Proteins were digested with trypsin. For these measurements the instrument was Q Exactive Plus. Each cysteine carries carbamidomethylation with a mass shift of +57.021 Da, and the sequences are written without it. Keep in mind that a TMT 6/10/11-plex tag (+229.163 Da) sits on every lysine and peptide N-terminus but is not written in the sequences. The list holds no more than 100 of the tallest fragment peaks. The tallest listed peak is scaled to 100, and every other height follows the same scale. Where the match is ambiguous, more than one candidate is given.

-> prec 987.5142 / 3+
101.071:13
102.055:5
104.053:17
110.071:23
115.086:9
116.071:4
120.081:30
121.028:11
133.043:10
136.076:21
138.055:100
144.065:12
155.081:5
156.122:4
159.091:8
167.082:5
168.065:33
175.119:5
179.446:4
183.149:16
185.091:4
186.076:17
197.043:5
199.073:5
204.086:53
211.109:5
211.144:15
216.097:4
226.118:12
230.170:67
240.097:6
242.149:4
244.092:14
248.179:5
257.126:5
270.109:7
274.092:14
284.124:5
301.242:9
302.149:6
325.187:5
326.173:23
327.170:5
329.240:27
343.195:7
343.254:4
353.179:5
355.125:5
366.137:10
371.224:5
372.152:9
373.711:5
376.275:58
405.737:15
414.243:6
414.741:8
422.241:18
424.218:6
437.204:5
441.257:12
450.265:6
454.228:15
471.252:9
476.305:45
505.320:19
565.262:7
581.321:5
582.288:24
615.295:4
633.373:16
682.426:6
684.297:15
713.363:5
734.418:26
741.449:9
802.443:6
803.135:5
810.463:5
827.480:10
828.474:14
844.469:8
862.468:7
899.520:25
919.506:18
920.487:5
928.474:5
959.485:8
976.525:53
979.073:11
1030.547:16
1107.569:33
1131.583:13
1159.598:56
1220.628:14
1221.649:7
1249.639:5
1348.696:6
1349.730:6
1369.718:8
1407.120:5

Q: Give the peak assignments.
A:
* 376.275 = y1 +K
* 505.320 = y2 +E
* 633.373 = y3 +Q
* 734.418 = y4 +T
* 862.468 = y5 +Q
* 919.506 = y6 +G
* 976.525 = y7 +G
* 1107.569 = y8 +M
* 1220.628 = y9 +L
* 1348.696 = y10 +Q
* 329.240 = b1 +V
* 476.305 = b2 +F
* 741.449 = b5 +PPA
* 828.474 = b6 +S
* 899.520 = b7 +A
* 1030.547 = b8 +M
* 1159.598 = b9 +E
* 1369.718 = b11 +PL
* 844.469 = y5-18
* 959.485 = y7-17
* 810.463 = b6-18
* 301.242 = a1
* 326.173 = int PLD
* 353.179 = int PPAS
* 372.152 = int DQQ
* 424.218 = int PPASA
* 454.228 = int PLDQ
* 582.288 = int PLDQQ
* 101.071 = imm(Q)
* 102.055 = imm(E)
* 104.053 = imm(M)
* 120.081 = imm(F)
* 230.170 = whole tag

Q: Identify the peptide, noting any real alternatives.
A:
- VFPPASAMEPLDQQLMGGQTQEK - confident, 99%

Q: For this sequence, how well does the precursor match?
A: Against the calculated m/z of 987.5136, the error is +0.6 ppm.

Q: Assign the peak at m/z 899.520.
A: Peak m/z 899.520 -> b7: the first 7 residues (VFPPASA), charge 1+.